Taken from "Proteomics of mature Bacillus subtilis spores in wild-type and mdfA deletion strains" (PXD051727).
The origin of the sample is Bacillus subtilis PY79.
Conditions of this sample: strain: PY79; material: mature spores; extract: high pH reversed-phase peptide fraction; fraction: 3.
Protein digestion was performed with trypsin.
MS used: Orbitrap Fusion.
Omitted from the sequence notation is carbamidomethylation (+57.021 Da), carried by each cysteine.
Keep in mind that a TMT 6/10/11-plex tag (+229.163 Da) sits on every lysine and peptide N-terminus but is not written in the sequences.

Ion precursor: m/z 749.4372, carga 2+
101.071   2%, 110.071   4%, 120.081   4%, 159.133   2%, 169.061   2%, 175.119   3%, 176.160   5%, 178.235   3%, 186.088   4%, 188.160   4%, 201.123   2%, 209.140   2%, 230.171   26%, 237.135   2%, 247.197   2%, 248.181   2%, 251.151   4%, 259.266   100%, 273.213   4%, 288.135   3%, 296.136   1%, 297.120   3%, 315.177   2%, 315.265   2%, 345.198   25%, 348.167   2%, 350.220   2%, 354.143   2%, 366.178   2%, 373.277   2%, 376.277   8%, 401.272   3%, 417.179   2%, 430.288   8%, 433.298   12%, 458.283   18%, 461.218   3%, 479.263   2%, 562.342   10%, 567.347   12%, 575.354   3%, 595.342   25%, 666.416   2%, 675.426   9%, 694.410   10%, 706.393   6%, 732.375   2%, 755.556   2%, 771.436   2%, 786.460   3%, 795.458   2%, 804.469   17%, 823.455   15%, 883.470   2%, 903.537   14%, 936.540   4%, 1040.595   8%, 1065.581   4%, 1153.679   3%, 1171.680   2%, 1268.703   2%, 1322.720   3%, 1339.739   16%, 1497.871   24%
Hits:
#1 DLHVEIEGK (prob. 0.99)
Modifications: only the fixed ones
Chemical formula: C61[13C]8H114N14[15N]2O20
Calculated mass: 1496.8604 Da
Precursor mass error: -0.4 ppm
Matched intensity: 58%
Bonds covered: 8 of 8
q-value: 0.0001
Source protein: Vegetative protein 296 (sufC, P80866)
Observed mass: 1496.860 Da
Assigned peaks:
imm. H	110.071
int HV-CO	209.140
whole tag	230.171
int HV	237.135
int LH	251.151
b1	345.198
int HVE-H2O	348.167
int LHV	350.220
int HVE	366.178
y1	376.277
a2	430.288
y2	433.298
b2	458.283
int LHVE	479.263
y3	562.342
a3	567.347
b3	595.342
a4	666.416
y4	675.426
b4	694.410
y5-H2O	786.460
a5	795.458
y5	804.469
b5	823.455
y6	903.537
b6	936.540
y7	1040.595
b7	1065.581
y8	1153.679
p	1497.871